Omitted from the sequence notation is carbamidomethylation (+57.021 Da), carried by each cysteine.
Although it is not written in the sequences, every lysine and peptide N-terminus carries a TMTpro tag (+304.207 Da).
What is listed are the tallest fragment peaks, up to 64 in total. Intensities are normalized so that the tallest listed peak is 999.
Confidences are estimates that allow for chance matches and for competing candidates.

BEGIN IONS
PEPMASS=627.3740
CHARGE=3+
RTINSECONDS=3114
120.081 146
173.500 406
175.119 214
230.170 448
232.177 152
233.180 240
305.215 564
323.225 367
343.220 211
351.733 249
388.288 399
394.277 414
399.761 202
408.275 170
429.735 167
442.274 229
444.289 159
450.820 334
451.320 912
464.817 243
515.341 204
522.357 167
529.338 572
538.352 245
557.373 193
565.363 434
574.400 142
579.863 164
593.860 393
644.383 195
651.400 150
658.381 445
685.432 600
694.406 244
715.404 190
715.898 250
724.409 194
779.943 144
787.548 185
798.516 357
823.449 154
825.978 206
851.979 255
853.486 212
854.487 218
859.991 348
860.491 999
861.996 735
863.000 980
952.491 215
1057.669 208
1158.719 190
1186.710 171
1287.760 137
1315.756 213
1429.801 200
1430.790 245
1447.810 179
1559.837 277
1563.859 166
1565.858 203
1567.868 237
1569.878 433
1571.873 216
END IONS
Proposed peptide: RLQLLEEENK
Reliability: 99%
Lower-ranked matches: n/a
Modifications: only the fixed ones; Molecular formula: C70[13C]14H144N18[15N]4O25; Monoisotopic mass: 1879.1024 Da; Backbone bonds with an ion: 8 of 9; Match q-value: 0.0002; Measured neutral mass: 1879.100 Da; Residues whose order the peaks leave open: R1-L2
Explained peaks: y1 at 451.320 | b3-17 at 685.432 | b6(2+) at 529.338 | tag ion at 305.215 | b8(2+) at 658.381 | y2 at 565.363 | b7(2+) at 593.860 | b4-17 at 798.516 | b3(2+) at 351.733 | y3 at 694.406 | b5(2+) at 464.817 | y5 at 952.491 | b8 at 1315.756 | b3-17(2+) at 343.220 | b6 at 1057.669 | b4-17(2+) at 399.761 | b9 at 1429.801 | b2-17 at 557.373 | a7 at 1158.719 | b9(2+) at 715.404 | b7 at 1186.710 | b4(2+) at 408.275 | y4 at 823.449 | b2 at 574.400 | a8 at 1287.760

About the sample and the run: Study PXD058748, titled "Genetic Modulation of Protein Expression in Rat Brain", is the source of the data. Derived from Rattus norvegicus. Recorded for this sample: material: whole brain. enzyme=trypsin. Data were collected with HCD fragmentation on Orbitrap Fusion.